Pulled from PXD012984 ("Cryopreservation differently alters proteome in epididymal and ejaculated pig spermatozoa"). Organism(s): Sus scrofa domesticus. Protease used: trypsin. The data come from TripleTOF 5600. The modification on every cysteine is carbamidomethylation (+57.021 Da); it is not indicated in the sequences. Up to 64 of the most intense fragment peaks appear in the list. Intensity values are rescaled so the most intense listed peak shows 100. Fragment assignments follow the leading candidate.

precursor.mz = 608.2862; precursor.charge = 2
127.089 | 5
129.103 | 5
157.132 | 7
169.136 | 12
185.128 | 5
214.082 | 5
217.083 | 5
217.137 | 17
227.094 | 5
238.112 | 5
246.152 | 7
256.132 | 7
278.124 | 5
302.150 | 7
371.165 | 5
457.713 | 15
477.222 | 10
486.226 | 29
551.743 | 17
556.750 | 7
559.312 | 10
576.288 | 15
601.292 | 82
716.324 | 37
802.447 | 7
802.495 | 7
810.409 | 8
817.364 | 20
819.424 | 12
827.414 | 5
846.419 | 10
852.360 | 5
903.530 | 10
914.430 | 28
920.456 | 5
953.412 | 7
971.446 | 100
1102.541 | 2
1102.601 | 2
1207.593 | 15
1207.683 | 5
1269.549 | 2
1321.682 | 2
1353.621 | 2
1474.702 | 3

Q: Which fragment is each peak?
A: {"y(9)": 971.446, "y(5)": 601.292, "y(6)": 716.324, "y(9)(2+)": 486.226, "y(8)": 914.430, "y(7)": 817.364, "a(2)": 217.137, "y(10)(2+)": 551.743, "y(8)(2+)": 457.713, "y(9)-18(2+)": 477.222, "y(2)": 246.152, "b(3)": 302.150, "internal TD": 217.083}

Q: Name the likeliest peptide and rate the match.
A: LMGPTDPEEAR [0.99]